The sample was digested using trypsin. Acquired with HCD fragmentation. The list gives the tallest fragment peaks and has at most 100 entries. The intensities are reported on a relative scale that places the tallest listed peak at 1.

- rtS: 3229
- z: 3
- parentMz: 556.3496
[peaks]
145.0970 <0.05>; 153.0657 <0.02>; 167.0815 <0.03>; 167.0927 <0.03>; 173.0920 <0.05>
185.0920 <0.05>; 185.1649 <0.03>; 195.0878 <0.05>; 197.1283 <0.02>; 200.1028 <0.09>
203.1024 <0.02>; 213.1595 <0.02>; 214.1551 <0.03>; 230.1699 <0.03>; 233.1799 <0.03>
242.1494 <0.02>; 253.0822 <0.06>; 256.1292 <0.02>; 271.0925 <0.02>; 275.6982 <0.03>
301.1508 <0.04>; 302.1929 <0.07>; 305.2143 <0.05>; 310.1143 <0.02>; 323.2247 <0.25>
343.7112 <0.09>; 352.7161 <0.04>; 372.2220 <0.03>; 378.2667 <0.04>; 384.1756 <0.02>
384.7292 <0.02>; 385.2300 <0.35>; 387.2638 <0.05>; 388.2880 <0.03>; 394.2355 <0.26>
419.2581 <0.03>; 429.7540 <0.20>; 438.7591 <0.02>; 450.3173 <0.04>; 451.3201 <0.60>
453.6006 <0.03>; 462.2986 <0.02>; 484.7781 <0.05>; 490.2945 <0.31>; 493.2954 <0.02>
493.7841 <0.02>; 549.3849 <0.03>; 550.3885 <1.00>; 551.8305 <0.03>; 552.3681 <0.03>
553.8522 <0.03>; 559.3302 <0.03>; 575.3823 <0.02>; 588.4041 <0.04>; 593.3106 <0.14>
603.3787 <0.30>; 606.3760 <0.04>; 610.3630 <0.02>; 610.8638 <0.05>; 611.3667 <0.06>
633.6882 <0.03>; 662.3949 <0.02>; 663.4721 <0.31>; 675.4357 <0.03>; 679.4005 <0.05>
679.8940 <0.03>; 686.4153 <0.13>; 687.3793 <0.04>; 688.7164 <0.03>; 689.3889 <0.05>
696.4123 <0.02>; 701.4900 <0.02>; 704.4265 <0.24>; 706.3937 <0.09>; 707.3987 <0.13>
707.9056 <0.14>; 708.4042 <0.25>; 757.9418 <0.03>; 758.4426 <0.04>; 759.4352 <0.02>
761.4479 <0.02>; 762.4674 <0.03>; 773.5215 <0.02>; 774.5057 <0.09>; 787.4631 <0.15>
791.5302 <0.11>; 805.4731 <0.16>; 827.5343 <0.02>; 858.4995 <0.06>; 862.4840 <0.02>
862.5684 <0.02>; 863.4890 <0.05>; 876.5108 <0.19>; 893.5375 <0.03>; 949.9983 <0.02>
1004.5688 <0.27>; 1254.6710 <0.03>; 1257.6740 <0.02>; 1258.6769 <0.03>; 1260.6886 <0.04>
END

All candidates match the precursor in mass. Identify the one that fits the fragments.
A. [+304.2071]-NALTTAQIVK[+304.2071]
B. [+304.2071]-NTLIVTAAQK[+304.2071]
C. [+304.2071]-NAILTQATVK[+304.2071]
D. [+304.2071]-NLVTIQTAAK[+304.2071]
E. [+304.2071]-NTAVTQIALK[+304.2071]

Pick A, [+304.2071]-NALTTAQIVK[+304.2071]. In terms of matched b and y ions, the counts are 13 for A, 2 for B, 6 for C, 2 for D and 2 for E.

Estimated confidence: 99%
Peak labels: 451.3201 is y1 | 550.3885 is y2 | 275.6982 is y2++ | 663.4721 is y3 | 791.5302 is y4 | 862.5684 is y5 | 419.2581 is b1 | 490.2945 is b2 | 603.3787 is b3 | 704.4265 is b4 | 805.4731 is b5 | 876.5108 is b6 | 1004.5688 is b7 | 773.5215 is y4-H2O | 774.5057 is y4-NH3 | 686.4153 is b4-H2O | 787.4631 is b5-H2O | 858.4995 is b6-H2O | 462.2986 is a2 | 575.3823 is a3 | 145.0970 is int TA-CO | 173.0920 is int TA | 185.0920 is int TT-H2O | 185.1649 is int IV-CO | 200.1028 is int AQ | 203.1024 is int TT | 213.1595 is int IV | 214.1551 is int QI-CO | 242.1494 is int QI | 301.1508 is int TAQ | 305.2143 is whole tag